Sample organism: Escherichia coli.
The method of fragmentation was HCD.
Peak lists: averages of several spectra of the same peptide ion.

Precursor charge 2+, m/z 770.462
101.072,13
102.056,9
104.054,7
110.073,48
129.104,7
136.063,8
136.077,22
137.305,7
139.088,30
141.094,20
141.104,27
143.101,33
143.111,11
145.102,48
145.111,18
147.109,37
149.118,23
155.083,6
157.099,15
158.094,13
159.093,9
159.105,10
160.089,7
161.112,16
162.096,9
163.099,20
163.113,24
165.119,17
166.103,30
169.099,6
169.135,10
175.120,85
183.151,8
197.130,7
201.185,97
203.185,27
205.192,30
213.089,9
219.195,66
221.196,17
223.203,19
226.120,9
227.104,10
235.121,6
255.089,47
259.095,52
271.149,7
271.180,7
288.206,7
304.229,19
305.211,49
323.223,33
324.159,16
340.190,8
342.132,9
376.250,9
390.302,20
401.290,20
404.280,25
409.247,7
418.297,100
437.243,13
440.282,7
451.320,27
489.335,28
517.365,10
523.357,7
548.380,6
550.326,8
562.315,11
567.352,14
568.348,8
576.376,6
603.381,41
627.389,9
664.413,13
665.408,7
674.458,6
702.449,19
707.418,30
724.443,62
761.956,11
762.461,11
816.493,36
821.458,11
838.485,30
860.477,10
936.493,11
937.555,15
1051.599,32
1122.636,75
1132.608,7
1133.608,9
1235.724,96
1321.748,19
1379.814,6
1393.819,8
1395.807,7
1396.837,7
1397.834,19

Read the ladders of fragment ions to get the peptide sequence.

For precursor m/z 770.462 and charge 2+: neutral mass 1538.909 Da.

y ladder from the C-terminus, baseline water + proton = 19.018:
y1 175.120: +156.102 = R
y2 288.206: +113.086 = L/I
y3 401.290: +113.084 = L/I
y5 627.389: +226.099 = possibly E + P
y6 724.443: +97.054 = P
y7 838.485: +114.042 = N
y8 937.555: +99.070 = V
y9 1051.599: +114.044 = N
y10 1122.636: +71.037 = A
The whole peptide (MH+) lies 417.28 above the last y ion, matching L/I with the terminal +304.21

b series from the N-terminal end, starting value H+ (1.007):
b1 418.297: +417.290 = L/I with the terminal +304.21
b2 489.335: +71.038 = A
b3 603.381: +114.046 = N
b4 702.449: +99.068 = V
b5 816.493: +114.044 = N

These singly charged ions give only part of the sequence: [iTRAQ8plex]-LANVNP{226.099}LLR. L stands for leucine or isoleucine, which have the same mass.

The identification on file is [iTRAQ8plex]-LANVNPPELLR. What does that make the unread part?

PE weighs 226.095, for the gap of 226.099.
Peptide mass: 1538.909 Da (calculated).

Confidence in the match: near certain
Identified fragments:
175.120 → y(1) +R
288.206 → y(2) +L
401.290 → y(3) +L
627.389 → y(5) +PE
724.443 → y(6) +P
838.485 → y(7) +N
937.555 → y(8) +V
1051.599 → y(9) +N
1122.636 → y(10) +A
418.297 → b(1) +[iTRAQ8plex]-L
489.335 → b(2) +A
603.381 → b(3) +N
702.449 → b(4) +V
816.493 → b(5) +N
158.094 → y(1)-NH3
271.180 → y(2)-NH3
707.418 → y(6)-NH3
821.458 → y(7)-NH3
390.302 → a(1)
674.458 → a(4)
761.956 → precursor-NH3++
324.159 → PPE internal
340.190 → PEL internal
437.243 → PPEL internal
550.326 → PPELL internal
102.056 → imm(E)
305.211 → whole tag
762.461 → precursor-NH3++ iso1